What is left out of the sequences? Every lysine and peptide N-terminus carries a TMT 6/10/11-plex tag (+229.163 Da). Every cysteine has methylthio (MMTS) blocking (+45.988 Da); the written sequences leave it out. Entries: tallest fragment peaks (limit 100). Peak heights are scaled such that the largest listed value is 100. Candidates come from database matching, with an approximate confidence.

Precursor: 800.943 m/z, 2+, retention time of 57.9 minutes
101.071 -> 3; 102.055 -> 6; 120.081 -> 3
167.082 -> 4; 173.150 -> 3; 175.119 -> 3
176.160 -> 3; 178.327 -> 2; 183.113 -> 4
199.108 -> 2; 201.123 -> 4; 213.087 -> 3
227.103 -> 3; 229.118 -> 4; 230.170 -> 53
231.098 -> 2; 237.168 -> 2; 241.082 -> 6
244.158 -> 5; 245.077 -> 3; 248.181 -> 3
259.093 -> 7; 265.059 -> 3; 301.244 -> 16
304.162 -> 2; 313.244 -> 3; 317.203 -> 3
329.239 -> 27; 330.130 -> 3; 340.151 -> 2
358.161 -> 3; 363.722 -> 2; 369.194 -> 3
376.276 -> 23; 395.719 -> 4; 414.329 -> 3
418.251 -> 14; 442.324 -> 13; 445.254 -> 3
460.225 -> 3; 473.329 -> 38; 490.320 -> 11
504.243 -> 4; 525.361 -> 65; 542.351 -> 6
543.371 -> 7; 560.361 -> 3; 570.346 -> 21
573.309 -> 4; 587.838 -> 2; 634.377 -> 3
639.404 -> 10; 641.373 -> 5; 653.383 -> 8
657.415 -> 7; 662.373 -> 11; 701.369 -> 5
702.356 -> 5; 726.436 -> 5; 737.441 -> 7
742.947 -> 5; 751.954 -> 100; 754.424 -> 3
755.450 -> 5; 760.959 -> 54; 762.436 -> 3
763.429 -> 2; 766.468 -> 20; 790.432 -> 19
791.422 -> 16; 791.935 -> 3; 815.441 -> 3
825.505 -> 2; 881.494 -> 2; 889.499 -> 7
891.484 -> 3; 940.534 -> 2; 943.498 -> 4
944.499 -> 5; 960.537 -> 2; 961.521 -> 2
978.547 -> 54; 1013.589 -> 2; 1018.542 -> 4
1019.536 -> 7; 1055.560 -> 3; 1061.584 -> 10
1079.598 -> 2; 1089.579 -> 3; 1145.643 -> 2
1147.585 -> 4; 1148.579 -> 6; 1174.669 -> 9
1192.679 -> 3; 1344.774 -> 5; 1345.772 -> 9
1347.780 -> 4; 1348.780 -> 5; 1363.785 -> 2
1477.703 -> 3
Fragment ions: y1 +K (376.276); y2 +N (490.320); y3 +Y (653.383); y4 +L (766.468); y5 +D (881.494); y6 +P (978.547); b1 +V (329.239); b2 +L (442.324); y6-H2O (960.537); y6-NH3 (961.521); y7-H3PO4 (1061.584); y8-H3PO4 (1174.669); y8-H3PO4++ (587.838); b3-H3PO4 (525.361); b5-H3PO4 (737.441); b7-H3PO4 (1013.589); a1 (301.244); a2 (414.329); precursor-H3PO4++ (751.954); precursor-H2O++ (791.935); int. DL-CO (201.123); int. PD (213.087); int. DL (229.118); cleaved tag (230.170)
Best candidate: VLT(ph)PDLYNK (confidence 99%)
PTMs: phosphorylation on T3
Chemical formula: C65[13C]8H120N13[15N]2O22P
Share of listed intensity explained: 50%
Bond coverage: 8 of 8
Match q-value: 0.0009
Protein: Creatine kinase M-type (Ckm, P07310)
Residues: 33-41
Measured neutral mass: 1599.871 Da
Residues the ladder does not order: none

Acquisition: The sample was prepared from Mus musculus. Recorded for this sample: strain: C57BL/6J; material: quadriceps muscle; extract: TiO2 phosphopeptide enrichment (acetyl-lysine flow-through); sex: male; mixed groups: young, aged, aged + Corylin, pooled reference. Proteolytic enzyme: trypsin. The experiment used Orbitrap Fusion Lumos as its mass spectrometer.